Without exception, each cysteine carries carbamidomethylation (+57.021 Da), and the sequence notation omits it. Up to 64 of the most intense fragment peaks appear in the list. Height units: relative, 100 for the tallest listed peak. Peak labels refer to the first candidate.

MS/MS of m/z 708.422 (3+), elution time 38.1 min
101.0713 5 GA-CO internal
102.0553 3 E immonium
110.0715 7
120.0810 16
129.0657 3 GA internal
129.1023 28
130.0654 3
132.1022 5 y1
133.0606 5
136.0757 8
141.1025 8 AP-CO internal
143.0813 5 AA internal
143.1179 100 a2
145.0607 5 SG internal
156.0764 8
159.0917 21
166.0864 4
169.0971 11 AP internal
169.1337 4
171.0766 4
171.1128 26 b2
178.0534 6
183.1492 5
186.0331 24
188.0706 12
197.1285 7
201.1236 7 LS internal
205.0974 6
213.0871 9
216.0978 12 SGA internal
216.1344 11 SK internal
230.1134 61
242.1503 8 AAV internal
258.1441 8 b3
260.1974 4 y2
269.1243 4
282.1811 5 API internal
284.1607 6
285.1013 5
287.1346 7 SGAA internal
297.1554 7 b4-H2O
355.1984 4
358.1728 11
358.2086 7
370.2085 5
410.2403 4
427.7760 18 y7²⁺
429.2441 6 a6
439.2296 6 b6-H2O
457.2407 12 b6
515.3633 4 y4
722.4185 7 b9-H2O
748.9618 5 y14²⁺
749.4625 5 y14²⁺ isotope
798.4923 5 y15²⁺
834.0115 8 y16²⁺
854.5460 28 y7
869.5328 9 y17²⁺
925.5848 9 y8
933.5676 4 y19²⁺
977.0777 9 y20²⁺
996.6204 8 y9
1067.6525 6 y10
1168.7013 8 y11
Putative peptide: GLSGAAAVISKTAAAPIERVKL, 0.99
Modified residues: none
Formula: C94H167N27O28
Share of listed intensity explained: 58%
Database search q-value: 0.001
Protein: ADP/ATP translocase (BOX15_Mlig015634g1, A0A267FYQ0)
Protein's organism: Macrostomum lignano
Neutral mass: 2122.244 Da

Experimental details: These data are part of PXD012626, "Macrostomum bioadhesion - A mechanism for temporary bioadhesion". organism=Macrostomum lignano. Recorded for this sample: strain: DV1; material: adhesive footprints. The peptides come from proteins digested with chymotrypsin. Note that the data were acquired on Q Exactive with HCD fragmentation.